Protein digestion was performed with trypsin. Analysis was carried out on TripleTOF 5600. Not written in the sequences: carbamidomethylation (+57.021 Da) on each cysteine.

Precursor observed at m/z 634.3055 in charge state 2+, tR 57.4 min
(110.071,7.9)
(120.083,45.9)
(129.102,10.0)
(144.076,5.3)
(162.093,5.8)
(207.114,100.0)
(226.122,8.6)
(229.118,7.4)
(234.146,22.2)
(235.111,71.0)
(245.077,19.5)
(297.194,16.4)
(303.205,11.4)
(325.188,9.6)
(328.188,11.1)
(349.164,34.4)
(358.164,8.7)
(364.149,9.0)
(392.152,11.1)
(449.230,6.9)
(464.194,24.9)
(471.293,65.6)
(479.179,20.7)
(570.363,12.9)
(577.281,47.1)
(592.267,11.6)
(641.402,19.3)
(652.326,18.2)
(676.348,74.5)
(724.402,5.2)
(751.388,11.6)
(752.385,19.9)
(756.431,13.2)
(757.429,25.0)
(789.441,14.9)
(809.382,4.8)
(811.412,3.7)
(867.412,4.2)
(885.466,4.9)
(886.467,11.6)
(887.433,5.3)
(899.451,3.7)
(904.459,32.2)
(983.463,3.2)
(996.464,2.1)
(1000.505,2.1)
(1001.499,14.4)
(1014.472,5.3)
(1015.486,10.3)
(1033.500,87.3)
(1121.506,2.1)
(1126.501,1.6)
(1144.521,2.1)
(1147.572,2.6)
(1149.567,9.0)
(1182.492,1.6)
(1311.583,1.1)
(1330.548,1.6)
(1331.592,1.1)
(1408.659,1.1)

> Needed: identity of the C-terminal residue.
Lysine (K).

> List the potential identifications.
SFEDIVLDDSK
ID confidence: 99%

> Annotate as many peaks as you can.
120.083 is imm F, 129.102 is y1-H2O, 207.114 is a2, 229.118 is DI internal, 234.146 is y2, 235.111 is b2, 245.077 is ED internal, 328.188 is DIV internal, 364.149 is b3, 464.194 is y4, 479.179 is b4, 577.281 is y5, 592.267 is b5, 676.348 is y6, 789.441 is y7, 886.467 is y8-H2O, 887.433 is y8-NH3, 904.459 is y8, 1015.486 is y9-H2O, 1033.500 is y9, 1121.506 is b10
Probably mixed in: GFPHNVVFDEDAVPAGVK (3+, m/z 633.32): 303.205 is y3, 471.293 is y5, 570.363 is y6, 641.402 is y7, 751.388 is b7, 885.466 is y9